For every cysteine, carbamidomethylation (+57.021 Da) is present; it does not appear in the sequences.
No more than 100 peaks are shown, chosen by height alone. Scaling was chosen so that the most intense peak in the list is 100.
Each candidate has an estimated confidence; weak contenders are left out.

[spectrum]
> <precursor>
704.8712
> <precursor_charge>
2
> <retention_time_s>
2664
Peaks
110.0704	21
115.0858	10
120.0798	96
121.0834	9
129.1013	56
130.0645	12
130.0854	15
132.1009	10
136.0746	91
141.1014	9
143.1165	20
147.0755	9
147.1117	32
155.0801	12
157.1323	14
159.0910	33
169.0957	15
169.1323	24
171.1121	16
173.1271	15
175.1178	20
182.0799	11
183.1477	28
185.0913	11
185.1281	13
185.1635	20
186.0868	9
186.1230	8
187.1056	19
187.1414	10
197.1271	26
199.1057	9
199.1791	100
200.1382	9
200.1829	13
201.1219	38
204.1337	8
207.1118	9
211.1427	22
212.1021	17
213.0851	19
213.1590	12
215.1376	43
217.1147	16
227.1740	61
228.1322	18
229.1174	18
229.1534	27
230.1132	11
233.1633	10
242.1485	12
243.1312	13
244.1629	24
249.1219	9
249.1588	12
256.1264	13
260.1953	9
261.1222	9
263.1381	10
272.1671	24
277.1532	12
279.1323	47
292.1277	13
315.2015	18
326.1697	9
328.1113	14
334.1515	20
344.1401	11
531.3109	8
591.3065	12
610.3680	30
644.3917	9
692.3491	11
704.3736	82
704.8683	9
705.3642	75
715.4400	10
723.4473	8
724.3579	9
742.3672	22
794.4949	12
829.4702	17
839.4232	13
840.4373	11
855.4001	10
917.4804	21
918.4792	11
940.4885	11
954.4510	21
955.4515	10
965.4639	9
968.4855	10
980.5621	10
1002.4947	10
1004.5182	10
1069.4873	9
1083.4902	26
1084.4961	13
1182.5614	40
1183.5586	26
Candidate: IIVEDFTFEAPK
Estimated confidence: 0.99
PTMs: none
Formula: C67H101N13O20
Calculated monoisotopic mass: 1407.7286 Da
Mass error: -0.5 ppm
Matched intensity: 31%
Bond coverage: 9 of 11
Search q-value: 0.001
Peptide ends: one end was not made by the enzyme
Interpreted peaks:
- a2, 199.1791
- immonium F, 120.0798
- b2, 227.1740
- y1-18, 129.1013
- y10, 1182.5614
- y1, 147.1117
- y9, 1083.4902
- y10 13C, 1183.5586
- y2, 244.1629
- y8, 954.4510
- y3, 315.2015
- y1-17, 130.0854
- y9 13C, 1084.4961
- y7, 839.4232
- a2 13C, 200.1829
- y5, 591.3065
- int(VED), 344.1401
- y6, 692.3491
- y8 13C, 955.4515
- prec^2+, 704.8683
- immonium F 13C, 121.0834

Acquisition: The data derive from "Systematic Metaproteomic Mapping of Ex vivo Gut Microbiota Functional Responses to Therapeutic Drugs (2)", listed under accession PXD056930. The sample: organism: human gut metagenome; material: feces (ex vivo cultured gut microbiota). Cleaved with trypsin. MS2 spectra: HCD, acquired on Orbitrap Exploris 480.